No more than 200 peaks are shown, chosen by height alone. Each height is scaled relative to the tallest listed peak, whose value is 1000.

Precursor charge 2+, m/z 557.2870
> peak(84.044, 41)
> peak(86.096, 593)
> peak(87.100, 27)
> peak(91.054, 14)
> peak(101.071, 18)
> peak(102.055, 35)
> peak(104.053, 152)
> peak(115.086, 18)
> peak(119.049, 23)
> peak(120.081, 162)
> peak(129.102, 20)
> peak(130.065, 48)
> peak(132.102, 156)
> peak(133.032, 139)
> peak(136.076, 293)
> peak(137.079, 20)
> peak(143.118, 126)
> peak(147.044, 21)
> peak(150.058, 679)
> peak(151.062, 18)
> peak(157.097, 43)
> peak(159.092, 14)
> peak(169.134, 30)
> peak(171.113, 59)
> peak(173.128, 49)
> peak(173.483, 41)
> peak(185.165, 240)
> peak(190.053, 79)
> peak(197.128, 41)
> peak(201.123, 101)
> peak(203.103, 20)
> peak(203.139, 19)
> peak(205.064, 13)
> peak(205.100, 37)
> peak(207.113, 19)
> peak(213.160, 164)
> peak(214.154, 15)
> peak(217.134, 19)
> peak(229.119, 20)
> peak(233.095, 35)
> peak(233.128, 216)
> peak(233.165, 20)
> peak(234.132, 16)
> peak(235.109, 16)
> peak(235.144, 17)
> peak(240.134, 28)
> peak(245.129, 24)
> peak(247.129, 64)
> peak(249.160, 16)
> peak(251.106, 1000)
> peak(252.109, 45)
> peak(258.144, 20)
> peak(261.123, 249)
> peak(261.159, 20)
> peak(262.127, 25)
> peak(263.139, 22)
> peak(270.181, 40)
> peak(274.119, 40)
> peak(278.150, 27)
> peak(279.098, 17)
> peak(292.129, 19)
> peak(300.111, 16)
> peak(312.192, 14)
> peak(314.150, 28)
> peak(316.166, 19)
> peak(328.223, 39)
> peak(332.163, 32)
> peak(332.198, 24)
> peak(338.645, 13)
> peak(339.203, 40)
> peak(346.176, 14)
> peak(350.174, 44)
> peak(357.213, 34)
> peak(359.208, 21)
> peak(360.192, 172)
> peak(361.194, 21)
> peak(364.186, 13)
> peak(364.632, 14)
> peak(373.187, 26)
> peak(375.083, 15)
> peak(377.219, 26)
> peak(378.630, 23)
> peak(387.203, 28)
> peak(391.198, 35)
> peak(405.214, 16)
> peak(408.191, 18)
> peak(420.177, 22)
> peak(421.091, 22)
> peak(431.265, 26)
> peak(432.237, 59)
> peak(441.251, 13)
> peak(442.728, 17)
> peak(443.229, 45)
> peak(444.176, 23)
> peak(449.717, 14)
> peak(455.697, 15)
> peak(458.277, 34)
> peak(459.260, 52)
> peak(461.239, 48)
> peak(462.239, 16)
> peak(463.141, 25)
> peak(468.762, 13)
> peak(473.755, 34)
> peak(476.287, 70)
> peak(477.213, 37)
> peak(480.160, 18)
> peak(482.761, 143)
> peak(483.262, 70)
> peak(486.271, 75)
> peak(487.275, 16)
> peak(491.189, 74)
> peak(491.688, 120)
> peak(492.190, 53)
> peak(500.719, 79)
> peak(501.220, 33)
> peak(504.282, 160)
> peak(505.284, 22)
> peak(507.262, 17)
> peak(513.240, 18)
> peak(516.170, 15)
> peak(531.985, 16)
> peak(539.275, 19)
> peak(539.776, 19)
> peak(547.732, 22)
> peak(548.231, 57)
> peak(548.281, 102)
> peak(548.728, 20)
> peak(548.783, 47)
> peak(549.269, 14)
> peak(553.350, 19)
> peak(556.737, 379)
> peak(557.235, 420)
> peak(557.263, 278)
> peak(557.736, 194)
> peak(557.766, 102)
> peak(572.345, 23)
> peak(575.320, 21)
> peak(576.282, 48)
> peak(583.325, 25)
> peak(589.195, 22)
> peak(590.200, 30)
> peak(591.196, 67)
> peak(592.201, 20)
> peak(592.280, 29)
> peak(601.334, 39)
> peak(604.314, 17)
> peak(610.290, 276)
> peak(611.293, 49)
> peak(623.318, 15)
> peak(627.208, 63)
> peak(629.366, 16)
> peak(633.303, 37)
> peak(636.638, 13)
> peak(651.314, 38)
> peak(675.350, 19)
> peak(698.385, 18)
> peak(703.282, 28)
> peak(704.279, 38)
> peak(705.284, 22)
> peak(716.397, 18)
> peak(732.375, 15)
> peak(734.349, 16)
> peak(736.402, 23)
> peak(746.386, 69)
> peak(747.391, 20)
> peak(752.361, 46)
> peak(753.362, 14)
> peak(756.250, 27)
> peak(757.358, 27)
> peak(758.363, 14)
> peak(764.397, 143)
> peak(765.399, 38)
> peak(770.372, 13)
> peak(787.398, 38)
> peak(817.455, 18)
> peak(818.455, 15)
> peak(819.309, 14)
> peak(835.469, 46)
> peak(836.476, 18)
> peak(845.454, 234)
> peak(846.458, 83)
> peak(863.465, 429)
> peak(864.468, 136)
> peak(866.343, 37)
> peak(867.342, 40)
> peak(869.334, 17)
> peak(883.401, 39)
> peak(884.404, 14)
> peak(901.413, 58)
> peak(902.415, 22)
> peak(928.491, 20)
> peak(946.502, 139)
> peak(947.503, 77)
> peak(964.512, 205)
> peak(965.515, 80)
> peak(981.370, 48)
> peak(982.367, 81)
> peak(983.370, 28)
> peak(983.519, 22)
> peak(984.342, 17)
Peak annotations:
- y1, 150.058
- y2, 251.106
- y3, 350.174
- y4, 513.240
- y5, 610.290
- y6, 757.358
- y8, 901.413
- b2, 213.160
- b3, 270.181
- b4, 357.213
- b5, 504.282
- b6, 601.334
- b7, 764.397
- b8, 863.465
- b9, 964.512
- y2-H2O, 233.095
- y3-H2O, 332.163
- y5-H2O, 592.280
- y8-H2O, 883.401
- b4-H2O, 339.203
- b5-H2O, 486.271
- b6-H2O, 583.325
- b7-H2O, 746.386
- b8-H2O, 845.454
- b9-H2O, 946.502
- a2, 185.165
- a5, 476.287
- a7, 736.402
- a8, 835.469
- prec-H2O++, 548.281
- int LG-CO, 143.118
- int LG, 171.113
- int VT-CO, 173.128
- int VT, 201.123
- int SF-CO, 207.113
- int FP-CO, 217.134
- int PY-CO, 233.128
- int SF, 235.109
- int YV-CO, 235.144
- int LGS-H2O, 240.134
- int FP, 245.129
- int LGS, 258.144
- int PY, 261.123
- int YV, 263.139
- int GSF-H2O, 274.119
- int GSF, 292.129
- int YVT-H2O, 346.176
- int PYV, 360.192
- int YVT, 364.186
- int LGSF, 405.214
- int FPY, 408.191
- int PYVT, 461.239
- int FPYV, 507.262
- imm(L/I), 86.096
- imm(M), 104.053
- imm(F), 120.081
- imm(Y), 136.076
- imm(L/I) M+1, 87.100
- imm(Y) M+1, 137.079
- y1 M+1, 151.062
- int PY-CO M+1, 234.132
- y2 M+1, 252.109
- int PY M+1, 262.127
- int PYV M+1, 361.194
- int PYVT M+1, 462.239
- b5-H2O M+1, 487.275
- b5 M+1, 505.284
- prec-H2O++ M+1, 548.783
- y5 M+1, 611.293
- b7-H2O M+1, 747.391
- y6 M+1, 758.363
- b7 M+1, 765.399
- a8 M+1, 836.476
- b8-H2O M+1, 846.458
- b8 M+1, 864.468
- y8-H2O M+1, 884.404
- y8 M+1, 902.415
- b9-H2O M+1, 947.503
- b9 M+1, 965.515
Assignment: VLGSFPYVTM (0.99)
Modified residues: none; Calculated monoisotopic mass: 1112.5576 Da; Matched intensity: 61%; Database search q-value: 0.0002; Protein's organism: Homo sapiens; Observed mass: 1112.559 Da; Order not shown by the fragments: V1-L2

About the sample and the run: Source species: Homo sapiens. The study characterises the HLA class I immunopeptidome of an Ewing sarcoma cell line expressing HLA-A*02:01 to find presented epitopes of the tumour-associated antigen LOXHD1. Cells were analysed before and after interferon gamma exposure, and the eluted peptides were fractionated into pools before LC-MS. The sample: run type: fraction series; strain: SK-N-MC expressing HLA-A*02:01; material: cells; health: Ewing sarcoma; treatment: interferon gamma; dose: 100 IU/mL; time: 24 h; extract: HLA class I peptides (bb7.2 immunoprecipitation); fraction: 1. No protease was used to prepare these peptides. The mass spectrometer used was Orbitrap Fusion, with HCD as the fragmentation method.